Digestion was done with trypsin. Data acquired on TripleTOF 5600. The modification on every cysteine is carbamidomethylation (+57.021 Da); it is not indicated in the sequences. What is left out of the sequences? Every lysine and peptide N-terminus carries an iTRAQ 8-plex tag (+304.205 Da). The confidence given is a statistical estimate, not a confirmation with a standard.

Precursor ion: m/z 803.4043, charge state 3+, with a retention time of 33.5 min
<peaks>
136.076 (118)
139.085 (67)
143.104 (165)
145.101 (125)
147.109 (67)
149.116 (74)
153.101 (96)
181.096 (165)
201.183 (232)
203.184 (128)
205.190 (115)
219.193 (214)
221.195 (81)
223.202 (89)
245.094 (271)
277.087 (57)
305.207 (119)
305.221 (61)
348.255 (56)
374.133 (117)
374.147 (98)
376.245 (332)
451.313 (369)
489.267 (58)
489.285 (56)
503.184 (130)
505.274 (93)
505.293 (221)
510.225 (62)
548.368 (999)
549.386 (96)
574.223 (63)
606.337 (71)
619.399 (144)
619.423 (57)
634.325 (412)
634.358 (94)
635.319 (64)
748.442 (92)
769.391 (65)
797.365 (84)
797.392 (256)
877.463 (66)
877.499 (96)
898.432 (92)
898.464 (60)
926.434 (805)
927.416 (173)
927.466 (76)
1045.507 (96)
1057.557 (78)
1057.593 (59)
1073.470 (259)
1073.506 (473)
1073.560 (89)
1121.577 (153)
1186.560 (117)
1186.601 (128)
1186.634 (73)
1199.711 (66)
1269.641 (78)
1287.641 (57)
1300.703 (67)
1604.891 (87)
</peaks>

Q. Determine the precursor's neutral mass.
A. Mass (neutral) 2407.191 Da, computed as (m/z − 1.00728) × 3.

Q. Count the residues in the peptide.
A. It has 15 residues.

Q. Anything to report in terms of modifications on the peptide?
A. Yes. Present: oxidation on M10.

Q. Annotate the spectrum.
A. 136.076 imm Y; 245.094 internal PM[Oxidation]; 348.255 a1+; 374.133 internal PM[Oxidation]E; 376.245 b1+; 451.313 y1+; 505.293 b2+; 548.368 y2+; 606.337 a3+; 619.399 y3+; 634.325 b3+; 748.442 y4+; 797.392 b4+; 877.499 y5+; 926.434 b5+; 1045.507 a6+; 1073.506 b6+; 1121.577 y7+; 1186.601 b7+; 1269.641 b8-H2O+; 1287.641 b8+

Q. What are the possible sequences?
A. {"AEEYEFLTPM[Oxidation]EEAPK": "99%"}

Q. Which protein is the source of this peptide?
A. Rho GDP-dissociation inhibitor 1 (ARHGDIA, A0ABI7YR66), residues 209 to 223.

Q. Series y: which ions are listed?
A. y1, y2, y3, y4, y5 and y7.